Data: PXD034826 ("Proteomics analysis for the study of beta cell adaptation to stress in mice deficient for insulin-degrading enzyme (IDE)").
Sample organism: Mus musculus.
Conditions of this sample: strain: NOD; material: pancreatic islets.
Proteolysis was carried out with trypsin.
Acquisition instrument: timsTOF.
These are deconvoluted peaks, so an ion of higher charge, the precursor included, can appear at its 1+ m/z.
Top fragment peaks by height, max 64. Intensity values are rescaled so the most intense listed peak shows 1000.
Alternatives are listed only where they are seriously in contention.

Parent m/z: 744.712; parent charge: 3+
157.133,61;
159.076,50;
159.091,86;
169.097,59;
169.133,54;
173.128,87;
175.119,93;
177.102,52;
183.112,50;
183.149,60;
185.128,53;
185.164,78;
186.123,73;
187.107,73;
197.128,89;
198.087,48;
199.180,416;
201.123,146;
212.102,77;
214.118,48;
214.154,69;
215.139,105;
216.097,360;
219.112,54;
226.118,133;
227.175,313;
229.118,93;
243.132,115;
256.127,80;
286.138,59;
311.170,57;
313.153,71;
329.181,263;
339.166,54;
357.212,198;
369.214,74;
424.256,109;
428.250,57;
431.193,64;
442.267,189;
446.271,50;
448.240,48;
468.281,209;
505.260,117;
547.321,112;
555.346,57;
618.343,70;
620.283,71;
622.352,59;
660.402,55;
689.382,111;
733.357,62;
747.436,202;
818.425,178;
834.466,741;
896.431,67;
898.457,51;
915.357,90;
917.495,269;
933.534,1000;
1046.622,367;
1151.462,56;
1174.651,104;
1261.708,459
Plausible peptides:
* (+57.02)-TPLVPGFEC(+57.02)SGIVEALGDSVK | 90%
Elemental formula: C98H158N24O33S; Calculated mass: 2231.1144 Da; Explained intensity: 16%; Bonds covered: 12 of 20; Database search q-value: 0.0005; Residues whose order the peaks leave open: P5-G6, F7-E8, C9-I12, D18-K21
Peak annotations:
448.240: y4
505.260: y5
618.343: y6
689.382: y7
818.425: y8
917.495: y9
159.076: b1
256.127: b2
369.214: b3
468.281: b4
622.352: b6
898.457: b8
547.321: b5-H2O